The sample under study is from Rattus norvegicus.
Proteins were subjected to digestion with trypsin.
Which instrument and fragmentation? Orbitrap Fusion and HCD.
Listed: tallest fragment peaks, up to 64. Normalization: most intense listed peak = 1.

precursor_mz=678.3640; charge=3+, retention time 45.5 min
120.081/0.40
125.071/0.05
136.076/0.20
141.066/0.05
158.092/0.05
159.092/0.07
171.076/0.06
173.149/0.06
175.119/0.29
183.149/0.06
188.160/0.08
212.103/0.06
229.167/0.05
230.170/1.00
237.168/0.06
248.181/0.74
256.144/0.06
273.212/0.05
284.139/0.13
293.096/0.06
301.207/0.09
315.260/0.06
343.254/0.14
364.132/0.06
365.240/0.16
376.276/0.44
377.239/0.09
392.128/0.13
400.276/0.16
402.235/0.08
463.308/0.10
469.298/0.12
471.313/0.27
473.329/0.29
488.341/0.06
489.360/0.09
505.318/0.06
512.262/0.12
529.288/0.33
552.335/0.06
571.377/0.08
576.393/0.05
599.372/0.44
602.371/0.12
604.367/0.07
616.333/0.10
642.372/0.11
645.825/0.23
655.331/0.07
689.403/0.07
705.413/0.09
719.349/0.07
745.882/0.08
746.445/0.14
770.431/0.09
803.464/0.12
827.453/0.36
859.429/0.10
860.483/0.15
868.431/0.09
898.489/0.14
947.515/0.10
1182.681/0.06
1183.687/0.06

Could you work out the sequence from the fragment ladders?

For the precursor at m/z 678.3640 in charge state 3+, the neutral mass is 2032.070 Da.

y series, C-terminal end first, starting from the mass of water plus a proton (19.018):
y1 175.119: +156.101 = R
y? 529.288: +354.169 = a gap (residues unknown)
y? 642.372: +113.084 = L/I
y? 770.431: +128.059 = perhaps Q, or A + G (order unknown)
y? 827.453: +57.022 = G
y? 898.489: +71.036 = A
Delta (MH+ - last y): 1134.59 = a gap (residues unknown)

b ions, from the N-terminus, starting at a proton (1.007):
b1 343.254: +342.247 = L/I with the terminal +229.16
b2 471.313: +128.059 = Q
b3 599.372: +128.059 = Q
b4 746.445: +147.073 = F
b5 803.464: +57.019 = G
b6 860.483: +57.019 = G
b7 947.515: +87.032 = S

Across the two ladders, b 947.515 to the complement of y 898.489: 188.08 = perhaps G + M, or S + T (order unknown)

From these steps alone: (+229.16)-LQQFGGS{188.08}AG{128.059}L{354.169}R. L stands for leucine or isoleucine, which have the same mass.

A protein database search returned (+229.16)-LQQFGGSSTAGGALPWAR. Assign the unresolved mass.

188.08: ST, 188.080 by calculation
128.059: GA, 128.059 by calculation
354.169: PWA, 354.169 by calculation
Total: 2032.069 Da calculated, 2032.070 Da from the precursor.

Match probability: 99%
Assignments:
| m/z | ion |
|---|---|
| 175.12 | y1+ |
| 529.29 | y4+ |
| 642.37 | y5+ |
| 770.43 | y7+ |
| 827.45 | y8+ |
| 898.49 | y9+ |
| 343.25 | b1+ |
| 471.31 | b2+ |
| 599.37 | b3+ |
| 746.45 | b4+ |
| 803.46 | b5+ |
| 860.48 | b6+ |
| 947.52 | b7+ |
| 158.09 | y1-NH3+ |
| 512.26 | y4-NH3+ |
| 315.26 | a1+ |
| 571.38 | a3+ |
| 120.08 | Imm-F |
| 159.09 | Imm-W |
| 230.17 | tag ion |